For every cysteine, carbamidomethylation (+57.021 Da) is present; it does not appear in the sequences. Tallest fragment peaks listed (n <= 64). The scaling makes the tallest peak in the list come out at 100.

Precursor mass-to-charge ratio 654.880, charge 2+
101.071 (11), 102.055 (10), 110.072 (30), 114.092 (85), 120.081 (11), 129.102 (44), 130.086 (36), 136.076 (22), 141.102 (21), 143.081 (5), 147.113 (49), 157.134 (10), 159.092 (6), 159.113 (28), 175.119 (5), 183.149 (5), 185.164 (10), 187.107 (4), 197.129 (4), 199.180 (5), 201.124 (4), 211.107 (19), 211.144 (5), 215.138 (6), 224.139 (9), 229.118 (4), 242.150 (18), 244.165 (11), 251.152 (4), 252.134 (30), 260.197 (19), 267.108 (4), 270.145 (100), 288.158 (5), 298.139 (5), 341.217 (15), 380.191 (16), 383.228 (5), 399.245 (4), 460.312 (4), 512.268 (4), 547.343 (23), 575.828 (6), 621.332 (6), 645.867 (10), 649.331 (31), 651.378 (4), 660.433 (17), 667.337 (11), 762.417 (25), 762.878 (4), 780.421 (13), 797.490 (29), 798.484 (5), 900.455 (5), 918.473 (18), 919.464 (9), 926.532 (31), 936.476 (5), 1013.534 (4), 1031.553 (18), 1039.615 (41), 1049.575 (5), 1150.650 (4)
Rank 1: [+42.0106]-VQIEHISSLIK (confidence 0.90)
Modifications: acetylation on the N-terminus; Formula: C59H101N15O18; Calculated mass: 1307.7449 Da; Cleavages seen: 9 of 10; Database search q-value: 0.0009; Organism: Homo sapiens; Neutral mass: 1307.745 Da
Ions assigned:
101.071  imm. Q
102.055  imm. E
110.072  imm. H
114.092  a1
129.102  y1-H2O
130.086  y1-NH3
147.113  y1
201.124  int IS
242.150  a2
251.152  int HI
252.134  b2-H2O
260.197  y2
267.108  int EH
270.145  b2
288.158  int ISS
380.191  int IEH
383.228  b3
399.245  y7(2+)
460.312  y4
512.268  b4
547.343  y5
575.828  y10-NH3(2+)
621.332  a5
645.867  prec-H2O(2+)
649.331  b5
660.433  y6
762.417  b6
797.490  y7
918.473  b8-H2O
919.464  b8-NH3
926.532  y8
936.476  b8
1031.553  b9-H2O
1039.615  y9
1049.575  b9
1150.650  y10-NH3

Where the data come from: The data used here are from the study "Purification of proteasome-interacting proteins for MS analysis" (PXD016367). Origin (species): Homo sapiens. Conditions of this sample: strain: HCT116; material: cells; genotype: PSMD6-EGFP-3xFLAG knock-in (homozygous); treatment: formaldehyde cross-linking 0.2%; extract: anti-FLAG pull-down, FLAG peptide elution. Peptides were produced with trypsin as the protease. Spectra were recorded on Q Exactive using HCD fragmentation.